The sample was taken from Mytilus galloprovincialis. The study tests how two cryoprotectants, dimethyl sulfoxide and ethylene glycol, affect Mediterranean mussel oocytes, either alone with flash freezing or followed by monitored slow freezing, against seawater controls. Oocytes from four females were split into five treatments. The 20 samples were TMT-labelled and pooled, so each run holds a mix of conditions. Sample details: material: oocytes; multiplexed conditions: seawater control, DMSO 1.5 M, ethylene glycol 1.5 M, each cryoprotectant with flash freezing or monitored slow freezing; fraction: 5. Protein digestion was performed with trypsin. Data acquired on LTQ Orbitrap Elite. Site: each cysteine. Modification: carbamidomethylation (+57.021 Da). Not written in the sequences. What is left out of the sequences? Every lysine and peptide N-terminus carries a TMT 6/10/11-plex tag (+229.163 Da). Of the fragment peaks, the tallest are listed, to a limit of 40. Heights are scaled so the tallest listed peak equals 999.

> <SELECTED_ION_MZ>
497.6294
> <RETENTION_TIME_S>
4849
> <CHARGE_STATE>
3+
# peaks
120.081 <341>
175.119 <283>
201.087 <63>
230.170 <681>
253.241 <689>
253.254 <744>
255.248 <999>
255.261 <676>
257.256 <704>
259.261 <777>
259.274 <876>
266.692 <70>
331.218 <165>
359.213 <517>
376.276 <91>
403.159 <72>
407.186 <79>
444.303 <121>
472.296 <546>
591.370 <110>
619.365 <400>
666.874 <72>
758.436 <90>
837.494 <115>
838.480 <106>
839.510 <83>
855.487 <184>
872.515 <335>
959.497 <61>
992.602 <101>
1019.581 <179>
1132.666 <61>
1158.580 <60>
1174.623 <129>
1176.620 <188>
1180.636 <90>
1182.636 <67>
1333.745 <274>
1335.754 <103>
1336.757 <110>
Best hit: EIFPNEKR [0.99]
Modifications: only the fixed ones
Calculated monoisotopic mass: 1489.8659 Da
Error: +0.3 ppm
Intensity explained: 35%
Bonds covered: 5 of 7
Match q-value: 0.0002
Observed mass: 1489.866 Da
Marked peaks:
immonium F	120.081
y1	175.119
tag ion	230.170
y2²⁺	266.692
b1	359.213
a2	444.303
b2	472.296
a3	591.370
b3	619.365
y4-NH3	758.436
y5-NH3	855.487
y5	872.515
b6	959.497
y6	1019.581
y7	1132.666